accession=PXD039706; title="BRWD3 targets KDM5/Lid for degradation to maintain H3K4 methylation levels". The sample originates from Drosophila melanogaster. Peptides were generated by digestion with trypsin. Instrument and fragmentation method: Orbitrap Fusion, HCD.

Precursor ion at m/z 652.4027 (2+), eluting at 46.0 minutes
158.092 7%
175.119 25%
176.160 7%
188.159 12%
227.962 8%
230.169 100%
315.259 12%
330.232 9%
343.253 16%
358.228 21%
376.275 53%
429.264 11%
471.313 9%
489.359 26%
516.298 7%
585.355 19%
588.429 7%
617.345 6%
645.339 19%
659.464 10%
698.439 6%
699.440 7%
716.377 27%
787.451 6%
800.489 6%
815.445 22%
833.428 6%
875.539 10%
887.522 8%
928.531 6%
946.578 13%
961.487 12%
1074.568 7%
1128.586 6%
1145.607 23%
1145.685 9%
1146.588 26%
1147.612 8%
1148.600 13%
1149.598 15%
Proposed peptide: [TMT6plex]-QASEAVLK[TMT6plex] 99%
Mods: a TMT 6/10/11-plex tag on the N-terminus and a TMT 6/10/11-plex tag on K8
Monoisotopic mass: 1302.7913 Da
Bonds covered: 7 of 7
From protein: Phospholipase A2 activating protein homolog (Plap, Q9GUB1)
Position in protein: 311-318
Measured neutral mass: 1302.791 Da
Peaks accounted for: {"230.169": "whole tag", "330.232": "y4++", "358.228": "b1", "376.275": "y1", "429.264": "b2", "489.359": "y2", "516.298": "b3", "588.429": "y3", "617.345": "a4", "645.339": "b4", "659.464": "y4", "716.377": "b5", "787.451": "a6", "815.445": "b6", "875.539": "y6", "928.531": "b7", "946.578": "y7"}